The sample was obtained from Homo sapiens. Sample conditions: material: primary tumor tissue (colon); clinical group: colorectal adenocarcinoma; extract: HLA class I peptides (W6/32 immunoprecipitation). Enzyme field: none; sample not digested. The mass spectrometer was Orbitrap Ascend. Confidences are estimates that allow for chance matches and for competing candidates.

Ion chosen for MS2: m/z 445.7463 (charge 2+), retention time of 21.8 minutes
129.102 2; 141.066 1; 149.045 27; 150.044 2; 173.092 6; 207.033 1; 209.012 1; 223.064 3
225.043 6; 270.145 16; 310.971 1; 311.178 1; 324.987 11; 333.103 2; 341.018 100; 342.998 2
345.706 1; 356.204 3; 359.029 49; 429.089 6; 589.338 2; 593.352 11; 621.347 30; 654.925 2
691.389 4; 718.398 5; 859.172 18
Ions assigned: y2 173.092 | y3 270.145 | y7 691.389 | b3 356.204 | b6 621.347 | b6++ 311.178 | b7 718.398 | a6 593.352
Candidate peptides:
  AQRPPAPPG, confident
PTMs: none
Formula: C39H63N13O11
Precursor mass error: +1.2 ppm
Share of listed intensity explained: 24%
Bond coverage: 4 of 8
Measured neutral mass: 889.478 Da